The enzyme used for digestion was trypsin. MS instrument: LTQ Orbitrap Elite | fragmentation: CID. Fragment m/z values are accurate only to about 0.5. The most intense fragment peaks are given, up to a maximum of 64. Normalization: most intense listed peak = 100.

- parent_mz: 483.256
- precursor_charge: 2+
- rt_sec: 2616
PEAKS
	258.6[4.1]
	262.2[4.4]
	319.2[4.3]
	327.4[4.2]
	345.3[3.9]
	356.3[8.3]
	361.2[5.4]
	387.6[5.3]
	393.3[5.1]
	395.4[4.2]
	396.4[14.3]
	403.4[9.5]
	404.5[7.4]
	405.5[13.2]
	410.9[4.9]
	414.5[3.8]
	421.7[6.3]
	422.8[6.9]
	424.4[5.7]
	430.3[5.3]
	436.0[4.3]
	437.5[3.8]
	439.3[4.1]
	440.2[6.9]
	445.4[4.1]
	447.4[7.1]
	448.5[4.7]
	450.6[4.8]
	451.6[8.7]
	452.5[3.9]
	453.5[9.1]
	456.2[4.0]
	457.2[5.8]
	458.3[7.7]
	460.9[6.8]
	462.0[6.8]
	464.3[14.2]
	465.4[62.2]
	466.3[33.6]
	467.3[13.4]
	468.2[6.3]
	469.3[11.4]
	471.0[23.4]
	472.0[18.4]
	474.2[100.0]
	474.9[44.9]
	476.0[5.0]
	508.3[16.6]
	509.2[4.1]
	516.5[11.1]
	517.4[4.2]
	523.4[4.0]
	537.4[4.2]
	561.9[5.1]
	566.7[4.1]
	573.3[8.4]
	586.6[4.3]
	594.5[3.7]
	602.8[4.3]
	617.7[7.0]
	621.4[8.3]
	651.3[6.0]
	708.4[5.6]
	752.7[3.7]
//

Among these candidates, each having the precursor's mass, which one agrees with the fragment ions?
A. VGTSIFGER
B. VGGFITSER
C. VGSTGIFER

VGTSIFGER, labeled A. Matched b and y ions stand at 8 for A, 4 for B and 5 for C.

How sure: 95%
Marked peaks: b4 345.3 | y3 361.2 | y7 2+ 405.5 | b5 458.3 | precursor-H2O 2+ 474.2 | y4 508.3 | y4 iso1 509.2 | y5 621.4 | y6 708.4